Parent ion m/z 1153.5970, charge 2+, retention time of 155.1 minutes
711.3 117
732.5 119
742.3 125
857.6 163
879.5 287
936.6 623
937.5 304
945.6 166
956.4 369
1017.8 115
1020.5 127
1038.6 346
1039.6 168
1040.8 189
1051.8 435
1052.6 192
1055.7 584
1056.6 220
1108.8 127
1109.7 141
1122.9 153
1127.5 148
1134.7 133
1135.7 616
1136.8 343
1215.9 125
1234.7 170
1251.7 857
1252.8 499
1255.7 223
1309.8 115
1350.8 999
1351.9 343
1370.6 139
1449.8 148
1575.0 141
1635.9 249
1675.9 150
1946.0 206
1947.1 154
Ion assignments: 732.5 y7; 879.5 y8 +F; 936.6 y9 +G; 1051.8 y10 +D; 1251.7 y12 +VT; 1350.8 y13 +V; 1449.8 y14 +V; 1635.9 y16 +AD; 742.3 b7; 857.6 b8 +D; 956.4 b9 +V; 1055.7 b10 +V; 1255.7 b12 +VT; 1370.6 b13 +D; 1675.9 b16 +GFT; 1946.0 b19 +GNV; 1134.7 y11-H2O; 1234.7 y12-NH3; 937.5 y9 iso1; 1052.6 y10 iso1; 1056.6 b10 iso1; 1252.8 y12 iso1; 1351.9 y13 iso1
Likeliest peptide: DLLDDVADVVVTDGFTGNVTLK
Probability correct: 99%
Mods: none
Elemental formula: C101H164N24O37
Monoisotopic mass: 2305.1689 Da
Error: +4.6 ppm
Bond coverage: 11 of 21
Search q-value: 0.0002
Source protein: Phosphate acyltransferase (plsX, P71018)
Location: 212-233
Protein's organism: Bacillus subtilis
Precursor neutral mass: 2305.179 Da

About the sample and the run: The sample was taken from Bacillus subtilis subsp. subtilis str. 168. Experimental condition: strain: 168 trp+; material: cells; extract: trypsin digest; method: LTQ Orbitrap Elite, CID. enzyme=trypsin. Method used for fragmentation: CID. Fragment m/z values are accurate only to about 0.5.